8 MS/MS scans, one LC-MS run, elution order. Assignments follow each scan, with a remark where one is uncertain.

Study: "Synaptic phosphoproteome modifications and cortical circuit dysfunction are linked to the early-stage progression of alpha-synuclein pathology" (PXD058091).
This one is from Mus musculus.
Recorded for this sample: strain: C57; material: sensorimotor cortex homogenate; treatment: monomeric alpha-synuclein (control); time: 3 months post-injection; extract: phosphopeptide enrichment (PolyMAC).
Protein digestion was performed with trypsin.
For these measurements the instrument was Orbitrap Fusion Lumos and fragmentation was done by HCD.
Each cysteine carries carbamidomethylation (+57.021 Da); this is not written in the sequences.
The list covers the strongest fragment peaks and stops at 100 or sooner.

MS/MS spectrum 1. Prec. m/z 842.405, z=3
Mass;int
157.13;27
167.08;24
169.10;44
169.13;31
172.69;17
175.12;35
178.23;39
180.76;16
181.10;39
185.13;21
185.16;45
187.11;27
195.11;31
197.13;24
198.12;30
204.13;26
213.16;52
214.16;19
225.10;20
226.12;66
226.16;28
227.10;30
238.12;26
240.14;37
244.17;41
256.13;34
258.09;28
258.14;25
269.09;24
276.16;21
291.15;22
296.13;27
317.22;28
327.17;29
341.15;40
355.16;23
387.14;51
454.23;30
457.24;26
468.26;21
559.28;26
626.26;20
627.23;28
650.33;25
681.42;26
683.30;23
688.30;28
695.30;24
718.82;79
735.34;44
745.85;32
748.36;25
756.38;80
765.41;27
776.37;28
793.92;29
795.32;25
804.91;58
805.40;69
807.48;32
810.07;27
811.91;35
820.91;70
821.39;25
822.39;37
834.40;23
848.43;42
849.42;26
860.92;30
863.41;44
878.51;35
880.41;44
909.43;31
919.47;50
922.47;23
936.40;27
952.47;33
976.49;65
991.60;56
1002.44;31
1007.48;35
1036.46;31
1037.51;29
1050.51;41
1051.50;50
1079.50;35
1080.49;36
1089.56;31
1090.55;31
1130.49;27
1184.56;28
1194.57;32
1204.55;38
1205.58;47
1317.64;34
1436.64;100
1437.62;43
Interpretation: ALGS[Phospho]PTKQLLPCEMACNEKLGK
Estimated confidence: 80%
Alternative assignments: ALGSPT[Phospho]KQLLPCEMACNEKLGK, 10%
Localization is not certain.
Identified fragments (best match): 204.13 y2+ +GK, 317.22 y3+ +L, 848.43 y7+, 919.47 y8+ +A, 1050.51 y9+ +M, 1436.64 y12+ +PCE, 718.82 y12++, 185.13 b2+ +AL, 735.34 b7+, 863.41 b8+ +Q, 976.49 b9+ +L, 1089.56 b10+ +L, 187.11 y2-NH3+, 765.41 b8-H3PO4+, 878.51 b9-H3PO4+, 991.60 b10-H3PO4+, 157.13 a2+, 214.16 a3+, 387.14 int PCE, 1051.50 y9+ iso1

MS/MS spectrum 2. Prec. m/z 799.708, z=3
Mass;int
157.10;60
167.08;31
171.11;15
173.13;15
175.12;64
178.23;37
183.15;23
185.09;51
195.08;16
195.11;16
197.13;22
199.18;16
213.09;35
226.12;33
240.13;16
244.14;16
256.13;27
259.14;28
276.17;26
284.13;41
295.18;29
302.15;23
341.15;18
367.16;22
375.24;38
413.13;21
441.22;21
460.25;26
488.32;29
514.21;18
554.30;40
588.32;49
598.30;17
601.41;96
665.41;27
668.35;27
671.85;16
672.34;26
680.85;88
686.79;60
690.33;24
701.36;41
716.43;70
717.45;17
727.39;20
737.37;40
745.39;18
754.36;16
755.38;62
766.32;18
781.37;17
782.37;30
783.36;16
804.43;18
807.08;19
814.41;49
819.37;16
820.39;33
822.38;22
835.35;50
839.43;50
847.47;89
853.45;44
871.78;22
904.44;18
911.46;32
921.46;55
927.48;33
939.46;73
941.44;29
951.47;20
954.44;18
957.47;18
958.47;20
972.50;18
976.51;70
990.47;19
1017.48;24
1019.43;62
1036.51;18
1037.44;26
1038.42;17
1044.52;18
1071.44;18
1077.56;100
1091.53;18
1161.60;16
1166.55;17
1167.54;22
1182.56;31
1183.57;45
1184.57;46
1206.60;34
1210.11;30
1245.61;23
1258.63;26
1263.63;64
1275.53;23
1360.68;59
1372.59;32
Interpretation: SRQS[Phospho]LNSPSPGETEMDLLVTR
Estimated confidence: 75%
Alternative assignments: S[Phospho]RQSLNSPSPGETEMDLLVTR, 20%
Localization is not certain.
Identified fragments (best match): 175.12 y1+ +R, 276.17 y2+ +T, 375.24 y3+ +V, 488.32 y4+ +L, 601.41 y5+ +L, 716.43 y6+ +D, 847.47 y7+ +M, 976.51 y8+ +E, 1077.56 y9+ +T, 1206.60 y10+ +E, 1263.63 y11+ +G, 1360.68 y12+ +P, 680.85 y12++, 244.14 b2+ +SR, 766.32 b6+, 1037.44 b9+ +SPS, 259.14 y2-NH3+, 1245.61 y11-H2O+, 671.85 y12-H2O++, 921.46 y17-NH3++, 441.22 b4-H3PO4+, 554.30 b5-H3PO4+, 668.35 b6-H3PO4+, 755.38 b7-H3PO4+, 835.35 b7-H2O+, 939.46 b9-H3PO4+, 1019.43 b9-H2O+, 1036.51 b10-H3PO4+, 157.10 int SP-CO, 167.08 int SP-H2O, 185.09 int SP, 284.13 int PGE, 514.21 int PGETE

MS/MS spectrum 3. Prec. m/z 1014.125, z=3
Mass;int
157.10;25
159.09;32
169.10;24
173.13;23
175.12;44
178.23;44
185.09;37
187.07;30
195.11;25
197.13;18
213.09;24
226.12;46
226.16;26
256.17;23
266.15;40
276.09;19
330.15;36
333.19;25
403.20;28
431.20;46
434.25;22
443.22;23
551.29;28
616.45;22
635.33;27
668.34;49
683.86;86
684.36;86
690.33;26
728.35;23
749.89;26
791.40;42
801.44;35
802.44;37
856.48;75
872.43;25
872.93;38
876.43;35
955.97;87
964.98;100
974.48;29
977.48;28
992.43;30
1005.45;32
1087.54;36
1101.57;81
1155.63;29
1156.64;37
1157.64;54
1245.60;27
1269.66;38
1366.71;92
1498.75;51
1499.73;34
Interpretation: MPTFES[Phospho]EETKDVEAPPAPQNSQLTWK
Estimated confidence: 45%
Alternative assignments: MPTFESEET[Phospho]KDVEAPPAPQNSQLTWK, 10%
Localization is not certain.
Identified fragments (best match): 333.19 y2+ +WK, 434.25 y3+ +T, 1101.57 y9+, 551.29 y9++, 1269.66 y11+ +PA, 635.33 y11++, 1366.71 y12+ +P, 683.86 y12++, 330.15 b3+ +MPT, 266.15 int APP, 443.22 int NSQL, 159.09 W immonium, 684.36 y12++ iso1

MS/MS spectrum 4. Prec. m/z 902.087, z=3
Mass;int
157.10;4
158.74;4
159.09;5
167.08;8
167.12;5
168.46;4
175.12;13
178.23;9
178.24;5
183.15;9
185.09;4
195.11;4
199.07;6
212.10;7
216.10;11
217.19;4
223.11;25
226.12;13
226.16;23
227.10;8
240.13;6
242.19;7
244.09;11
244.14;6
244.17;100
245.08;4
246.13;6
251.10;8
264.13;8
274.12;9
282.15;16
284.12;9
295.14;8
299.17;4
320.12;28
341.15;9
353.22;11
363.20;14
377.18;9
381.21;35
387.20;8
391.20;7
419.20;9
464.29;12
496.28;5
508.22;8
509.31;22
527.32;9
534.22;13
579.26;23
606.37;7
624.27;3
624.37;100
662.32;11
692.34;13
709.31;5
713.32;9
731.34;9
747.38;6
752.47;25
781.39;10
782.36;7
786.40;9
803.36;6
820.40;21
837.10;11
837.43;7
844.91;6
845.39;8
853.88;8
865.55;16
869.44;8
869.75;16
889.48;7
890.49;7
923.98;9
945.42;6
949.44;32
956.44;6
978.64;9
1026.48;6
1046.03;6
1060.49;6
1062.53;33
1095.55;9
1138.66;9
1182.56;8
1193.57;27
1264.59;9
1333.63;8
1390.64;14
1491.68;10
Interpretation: SYS[Phospho]VDKS[Phospho]PQDEGLCLLKPPSVPK
Estimated confidence: 90%
Alternative assignments: S[Phospho]YSVDKS[Phospho]PQDEGLCLLKPPSVPK, 10%
Localization is not certain.
Identified fragments (best match): 244.17 y2+ +PK, 527.32 y5+ +PSV, 624.37 y6+ +P, 752.47 y7+ +K, 865.55 y8+ +L, 978.64 y9+ +L, 1138.66 y10+ +C, 889.48 y16++, 251.10 b2+ +SY, 226.16 y2-H2O+, 509.31 y5-H2O+, 923.98 y17-H3PO4++, 320.12 b3-H3PO4+, 419.20 b4-H3PO4+, 534.22 b5-H3PO4+, 662.32 b6-H3PO4+, 223.11 a2+, 264.13 int PPS-H2O, 282.15 int PPS, 341.15 int PQD, 381.21 int PPSV, 387.20 int LCL

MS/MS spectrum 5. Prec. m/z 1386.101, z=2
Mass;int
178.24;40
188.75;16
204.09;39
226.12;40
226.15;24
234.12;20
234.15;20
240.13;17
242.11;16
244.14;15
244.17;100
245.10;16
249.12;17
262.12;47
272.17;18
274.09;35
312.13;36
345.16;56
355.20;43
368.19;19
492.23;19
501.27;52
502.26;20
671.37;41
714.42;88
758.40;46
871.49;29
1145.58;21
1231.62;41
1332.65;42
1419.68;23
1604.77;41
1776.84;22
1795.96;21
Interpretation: NFTFNDDFS[Phospho]PSSTSSADLSGLGAEPK
Estimated confidence: 60%
Alternative assignments: NFT[Phospho]FNDDFSPSSTSSADLSGLGAEPK, 15%; NFTFNDDFSPS[Phospho]STSSADLSGLGAEPK, 10%
Localization is not certain.
Identified fragments (best match): 244.17 y2+ +PK, 501.27 y5+ +GAE, 671.37 y7+ +GL, 758.40 y8+ +S, 871.49 y9+ +L, 1231.62 y13+, 1332.65 y14+ +T, 1419.68 y15+ +S, 262.12 b2+ +NF, 226.15 y2-H2O+, 355.20 y3-H2O+, 345.16 b3-H2O+, 234.12 a2+, 249.12 int FT

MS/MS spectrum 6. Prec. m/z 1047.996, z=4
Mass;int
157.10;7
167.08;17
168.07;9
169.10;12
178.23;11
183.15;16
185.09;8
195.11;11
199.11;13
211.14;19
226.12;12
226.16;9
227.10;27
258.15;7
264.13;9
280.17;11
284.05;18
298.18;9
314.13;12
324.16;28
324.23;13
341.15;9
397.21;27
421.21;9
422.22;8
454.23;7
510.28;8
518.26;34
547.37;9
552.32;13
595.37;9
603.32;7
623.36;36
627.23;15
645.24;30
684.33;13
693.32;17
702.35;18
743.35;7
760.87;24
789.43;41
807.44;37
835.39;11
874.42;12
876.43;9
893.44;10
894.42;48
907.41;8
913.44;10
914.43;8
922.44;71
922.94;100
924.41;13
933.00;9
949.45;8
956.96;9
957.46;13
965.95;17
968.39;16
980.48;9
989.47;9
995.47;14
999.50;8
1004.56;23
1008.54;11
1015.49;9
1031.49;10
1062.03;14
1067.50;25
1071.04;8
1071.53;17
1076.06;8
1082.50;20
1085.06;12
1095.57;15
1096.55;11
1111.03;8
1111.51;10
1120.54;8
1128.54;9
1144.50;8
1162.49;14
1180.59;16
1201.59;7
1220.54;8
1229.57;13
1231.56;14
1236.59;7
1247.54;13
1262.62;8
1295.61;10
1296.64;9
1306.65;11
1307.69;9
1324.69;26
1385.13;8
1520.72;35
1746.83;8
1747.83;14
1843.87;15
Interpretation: APMPLLPSPPPPEPES[Phospho]SEDPISPPEPQDLSSSICKEEK
Estimated confidence: 55%
Alternative assignments: APMPLLPSPPPPEPESS[Phospho]EDPISPPEPQDLSSSICKEEK, 25%
Localization is not certain.
Identified fragments (best match): 693.32 y5+, 893.44 y7+ +SI, 980.48 y8+ +S, 1067.50 y9+ +S, 1180.59 y10+ +L, 1295.61 y11+ +D, 1520.72 y13+ +PQ, 760.87 y13++, 1746.83 y15+ +PE, 1843.87 y16+ +P, 922.44 y16++, 965.95 y17++ +S, 1071.04 y19++ +PI, 1128.54 y20++ +D, 1236.59 y22++ +SE, 169.10 b2+ +AP, 510.28 b5+ +MPL, 623.36 b6+ +L, 807.44 b8+ +PS, 1324.69 b13+, 258.15 y2-H2O+, 913.44 y16-H2O++, 956.96 y17-H2O++, 957.46 y17-NH3++, 1062.03 y19-H2O++, 789.43 b8-H2O+, 595.37 a6+, 280.17 int LPS-H2O, 298.18 int LPS, 324.16 int PPE, 324.23 int PLL, 341.15 int PQD, 421.21 int PPPE, 518.26 int PPPPE, 552.32 int PMPLL, 922.94 y16++ iso1, 1071.53 y19++ iso1, 1747.83 y15+ iso1

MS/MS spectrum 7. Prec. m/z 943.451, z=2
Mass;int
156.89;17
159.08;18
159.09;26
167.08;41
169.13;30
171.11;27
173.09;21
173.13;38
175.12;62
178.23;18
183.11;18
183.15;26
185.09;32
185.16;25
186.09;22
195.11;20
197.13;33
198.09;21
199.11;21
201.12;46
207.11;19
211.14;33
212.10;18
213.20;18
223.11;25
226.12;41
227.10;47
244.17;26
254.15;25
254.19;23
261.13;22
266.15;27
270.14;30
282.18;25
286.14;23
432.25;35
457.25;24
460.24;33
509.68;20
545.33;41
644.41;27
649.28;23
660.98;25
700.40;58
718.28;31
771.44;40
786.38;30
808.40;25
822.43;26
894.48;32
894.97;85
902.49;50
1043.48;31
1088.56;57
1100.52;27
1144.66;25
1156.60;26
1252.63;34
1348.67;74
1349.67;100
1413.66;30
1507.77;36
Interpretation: SLVGT[Phospho]PYWMAPEVISR
Estimated confidence: 80%
Alternative assignments: S[Phospho]LVGTPYWMAPEVISR, 10%
Localization is not certain.
Identified fragments (best match): 175.12 y1+ +R, 700.40 y6+, 771.44 y7+ +A, 1088.56 y9+ +WM, 1348.67 y11+ +PY, 201.12 b2+ +SL, 183.11 b2-H2O+, 282.18 b3-H2O+, 173.13 a2+, 649.28 int PYWMA, 159.09 W immonium, 1349.67 y11+ iso1

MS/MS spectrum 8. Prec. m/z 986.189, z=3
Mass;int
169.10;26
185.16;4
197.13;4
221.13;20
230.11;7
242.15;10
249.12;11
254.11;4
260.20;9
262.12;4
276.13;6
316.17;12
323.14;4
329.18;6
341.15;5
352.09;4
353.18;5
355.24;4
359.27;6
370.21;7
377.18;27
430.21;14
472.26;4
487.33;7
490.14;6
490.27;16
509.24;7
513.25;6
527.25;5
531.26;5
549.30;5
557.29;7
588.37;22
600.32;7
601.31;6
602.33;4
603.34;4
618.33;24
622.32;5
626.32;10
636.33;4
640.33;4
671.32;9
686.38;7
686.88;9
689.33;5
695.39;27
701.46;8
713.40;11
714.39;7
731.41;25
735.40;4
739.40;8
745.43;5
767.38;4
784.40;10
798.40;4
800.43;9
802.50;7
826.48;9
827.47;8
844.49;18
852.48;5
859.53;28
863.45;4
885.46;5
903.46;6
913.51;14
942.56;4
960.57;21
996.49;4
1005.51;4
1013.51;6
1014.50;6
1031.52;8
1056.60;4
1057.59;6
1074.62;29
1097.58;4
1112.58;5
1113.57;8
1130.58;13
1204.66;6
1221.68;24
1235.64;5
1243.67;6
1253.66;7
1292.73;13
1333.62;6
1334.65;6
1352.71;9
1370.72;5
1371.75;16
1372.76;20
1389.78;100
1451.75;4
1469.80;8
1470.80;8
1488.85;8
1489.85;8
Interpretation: TFQLQLLSPS[Phospho]SSVVPAFNTGTITQVIK
Estimated confidence: 35%
Alternative assignments: TFQLQLLS[Phospho]PSSSVVPAFNTGTITQVIK, 25%; TFQLQLLSPSSS[Phospho]VVPAFNTGTITQVIK, 20%; TFQLQLLSPSS[Phospho]SVVPAFNTGTITQVIK, 15%
Localization is not certain.
Identified fragments (best match): 260.20 y2+ +IK, 359.27 y3+ +V, 487.33 y4+ +Q, 588.37 y5+ +T, 701.46 y6+ +I, 802.50 y7+ +T, 859.53 y8+ +G, 960.57 y9+ +T, 1074.62 y10+ +N, 1221.68 y11+ +F, 1292.73 y12+ +A, 1389.78 y13+ +P, 695.39 y13++, 1488.85 y14+ +V, 1013.51 y19++, 1113.57 y21++ +LS, 249.12 b2+ +TF, 377.18 b3+ +Q, 490.27 b4+ +L, 618.33 b5+ +Q, 731.41 b6+ +L, 844.49 b7+ +L, 942.56 y9-H2O+, 1056.60 y10-H2O+, 1057.59 y10-NH3+, 1204.66 y11-NH3+, 1371.75 y13-H2O+, 1372.76 y13-NH3+, 686.38 y13-H2O++, 686.88 y13-NH3++, 472.26 b4-H2O+, 600.32 b5-H2O+, 713.40 b6-H2O+, 826.48 b7-H2O+, 827.47 b7-NH3+, 913.51 b8-H2O+, 1370.72 b13-H3PO4+, 1469.80 b14-H3PO4+, 221.13 a2+, 169.10 int PA, 197.13 int VP, 230.11 int TQ, 242.15 int QL, 262.12 int FN, 276.13 int FQ, 316.17 int PAF, 329.18 int TQV, 352.09 int SPS[Phospho], 355.24 int LQL, 370.21 int QLQ, 430.21 int PAFN, 1470.80 b14-H3PO4+ iso1, 1489.85 y14+ iso1